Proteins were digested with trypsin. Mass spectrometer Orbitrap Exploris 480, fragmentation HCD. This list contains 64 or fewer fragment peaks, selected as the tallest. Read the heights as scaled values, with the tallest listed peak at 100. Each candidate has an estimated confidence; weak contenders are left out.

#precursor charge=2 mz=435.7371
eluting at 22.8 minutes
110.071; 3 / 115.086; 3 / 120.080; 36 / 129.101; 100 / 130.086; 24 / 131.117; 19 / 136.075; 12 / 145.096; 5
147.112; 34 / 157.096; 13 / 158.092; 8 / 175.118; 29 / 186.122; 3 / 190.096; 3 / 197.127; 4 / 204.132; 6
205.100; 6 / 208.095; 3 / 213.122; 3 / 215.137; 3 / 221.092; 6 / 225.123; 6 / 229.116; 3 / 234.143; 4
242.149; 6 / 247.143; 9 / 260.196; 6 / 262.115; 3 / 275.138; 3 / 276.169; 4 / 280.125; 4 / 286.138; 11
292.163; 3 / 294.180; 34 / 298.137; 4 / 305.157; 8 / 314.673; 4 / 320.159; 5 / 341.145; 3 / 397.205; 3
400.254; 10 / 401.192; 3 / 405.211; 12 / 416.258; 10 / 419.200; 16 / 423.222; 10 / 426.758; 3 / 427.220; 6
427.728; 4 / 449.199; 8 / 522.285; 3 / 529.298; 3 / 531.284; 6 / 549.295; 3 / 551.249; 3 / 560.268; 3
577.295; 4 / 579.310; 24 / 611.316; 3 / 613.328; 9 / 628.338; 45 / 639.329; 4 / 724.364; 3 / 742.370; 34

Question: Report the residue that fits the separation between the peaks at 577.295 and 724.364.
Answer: Observed difference: 147.069. Matching residue: phenylalanine (F). Residue mass: 147.068.

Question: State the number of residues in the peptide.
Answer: 7 residues.

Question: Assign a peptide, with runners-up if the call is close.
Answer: KYGVEFK
Assignment confidence: 0.99

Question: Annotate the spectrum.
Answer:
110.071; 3 ? / 115.086; 3 ? / 120.080; 36 imm. F / 129.101; 100 y(1)-H2O / 130.086; 24 y(1)-NH3 / 131.117; 19 ? / 136.075; 12 imm. Y / 145.096; 5 ?
147.112; 34 y(1) / 157.096; 13 ? / 158.092; 8 ? / 175.118; 29 ? / 186.122; 3 ? / 190.096; 3 ? / 197.127; 4 ? / 204.132; 6 ?
205.100; 6 ? / 208.095; 3 ? / 213.122; 3 ? / 215.137; 3 ? / 221.092; 6 ? / 225.123; 6 ? / 229.116; 3 ? / 234.143; 4 ?
242.149; 6 ? / 247.143; 9 ? / 260.196; 6 ? / 262.115; 3 ? / 275.138; 3 b(2)-NH3 / 276.169; 4 y(2)-H2O / 280.125; 4 ? / 286.138; 11 internal GVE
292.163; 3 b(2) / 294.180; 34 y(2) / 298.137; 4 ? / 305.157; 8 ? / 314.673; 4 ? / 320.159; 5 internal YGV / 341.145; 3 ? / 397.205; 3 ?
400.254; 10 ? / 401.192; 3 ? / 405.211; 12 y(3)-H2O / 416.258; 10 ? / 419.200; 16 ? / 423.222; 10 y(3) / 426.758; 3 ? / 427.220; 6 precursor-NH3(2+)
427.728; 4 ? / 449.199; 8 internal YGVE / 522.285; 3 y(4) / 529.298; 3 ? / 531.284; 6 ? / 549.295; 3 ? / 551.249; 3 ? / 560.268; 3 b(5)-NH3
577.295; 4 b(5) / 579.310; 24 y(5) / 611.316; 3 ? / 613.328; 9 ? / 628.338; 45 ? / 639.329; 4 ? / 724.364; 3 b(6) / 742.370; 34 y(6)

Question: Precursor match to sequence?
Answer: With a calculated m/z of 435.7396, the error comes to -5.8 ppm.

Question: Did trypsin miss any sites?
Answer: 1 left uncut: after K1.

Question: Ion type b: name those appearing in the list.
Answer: b2, b5 and b6.

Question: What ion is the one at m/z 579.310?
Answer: Peak m/z 579.310 -> y(5): the last 5 residues (GVEFK), charge 1+.